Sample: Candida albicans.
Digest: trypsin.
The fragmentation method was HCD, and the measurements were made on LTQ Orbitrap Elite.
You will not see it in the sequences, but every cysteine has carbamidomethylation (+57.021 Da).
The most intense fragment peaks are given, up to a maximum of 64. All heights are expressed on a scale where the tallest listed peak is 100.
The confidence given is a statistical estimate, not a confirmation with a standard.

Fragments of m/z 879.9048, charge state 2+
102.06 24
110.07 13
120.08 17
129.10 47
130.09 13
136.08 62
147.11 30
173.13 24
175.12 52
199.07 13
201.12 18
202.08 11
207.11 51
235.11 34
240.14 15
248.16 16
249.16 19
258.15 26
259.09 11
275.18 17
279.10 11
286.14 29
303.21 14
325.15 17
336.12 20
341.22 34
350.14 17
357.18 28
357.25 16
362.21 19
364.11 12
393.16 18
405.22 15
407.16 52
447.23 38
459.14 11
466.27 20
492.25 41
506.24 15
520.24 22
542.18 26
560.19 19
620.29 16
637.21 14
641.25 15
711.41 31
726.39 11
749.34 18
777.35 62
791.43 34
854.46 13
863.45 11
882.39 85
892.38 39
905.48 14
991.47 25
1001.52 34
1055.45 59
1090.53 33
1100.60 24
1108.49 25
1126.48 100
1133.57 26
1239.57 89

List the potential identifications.
AYDGIIAYDSQDANSR
Estimated probability: 0.99

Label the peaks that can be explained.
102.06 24 unknown
110.07 13 unknown
120.08 17 unknown
129.10 47 unknown
130.09 13 unknown
136.08 62 imm Y
147.11 30 unknown
173.13 24 unknown
175.12 52 y1
199.07 13 unknown
201.12 18 unknown
202.08 11 unknown
207.11 51 a2
235.11 34 b2
240.14 15 unknown
248.16 16 unknown
249.16 19 unknown
258.15 26 unknown
259.09 11 unknown
275.18 17 unknown
279.10 11 unknown
286.14 29 int(DGI)
303.21 14 unknown
325.15 17 unknown
336.12 20 int(YDG)
341.22 34 unknown
350.14 17 b3
357.18 28 unknown
357.25 16 unknown
362.21 19 unknown
364.11 12 unknown
393.16 18 unknown
405.22 15 unknown
407.16 52 b4
447.23 38 y4
459.14 11 unknown
466.27 20 unknown
492.25 41 a5
506.24 15 unknown
520.24 22 b5
542.18 26 unknown
560.19 19 unknown
620.29 16 unknown
637.21 14 unknown
641.25 15 unknown
711.41 31 unknown
726.39 11 unknown
749.34 18 unknown
777.35 62 y7
791.43 34 unknown
854.46 13 unknown
863.45 11 unknown
882.39 85 unknown
892.38 39 y8
905.48 14 unknown
991.47 25 unknown
1001.52 34 unknown
1055.45 59 y9
1090.53 33 unknown
1100.60 24 unknown
1108.49 25 unknown
1126.48 100 y10
1133.57 26 unknown
1239.57 89 y11
Likely interfering peptide: KIESCGTSSGTPSASVVIEESGEAEK/3 at m/z 880.42, with y1 at 147.11 | y6 at 620.29 | y7 at 749.34 | y9 at 991.47 | y10 at 1090.53 | b11 at 1108.49